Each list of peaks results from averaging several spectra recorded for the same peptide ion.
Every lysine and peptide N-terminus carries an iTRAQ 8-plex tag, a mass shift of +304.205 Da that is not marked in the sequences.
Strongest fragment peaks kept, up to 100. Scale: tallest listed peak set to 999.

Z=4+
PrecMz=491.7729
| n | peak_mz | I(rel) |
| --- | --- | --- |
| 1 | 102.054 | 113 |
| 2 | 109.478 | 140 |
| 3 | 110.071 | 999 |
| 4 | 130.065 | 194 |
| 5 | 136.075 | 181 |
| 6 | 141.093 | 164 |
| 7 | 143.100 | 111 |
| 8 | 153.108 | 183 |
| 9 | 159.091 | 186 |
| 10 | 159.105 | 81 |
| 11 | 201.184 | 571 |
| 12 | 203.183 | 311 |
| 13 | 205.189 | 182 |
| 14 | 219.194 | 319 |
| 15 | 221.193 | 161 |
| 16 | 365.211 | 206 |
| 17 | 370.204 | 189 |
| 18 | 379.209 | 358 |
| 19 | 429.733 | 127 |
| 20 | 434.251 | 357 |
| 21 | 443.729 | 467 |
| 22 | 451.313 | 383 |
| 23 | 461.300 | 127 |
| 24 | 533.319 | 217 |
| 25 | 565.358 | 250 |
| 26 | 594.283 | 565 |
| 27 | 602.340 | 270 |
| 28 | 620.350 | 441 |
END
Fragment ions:
451.313,y1
565.358,y2
434.251,b1
533.319,b2
620.350,b3
379.209,b4²⁺
443.729,b5²⁺
594.283,b7²⁺
602.340,b3-H2O
370.204,b4-H2O²⁺
102.054,imm E
110.071,imm H
159.091,imm W
Best candidate: EVSHEWDLVNK
Est. probability: 0.99
Modified residues: only the fixed ones
Monoisotopic mass: 1963.0624 Da
Order not shown by the fragments: W6-D7, L8-V9

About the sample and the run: The specimen is from Arabidopsis thaliana. Fragmentation | HCD.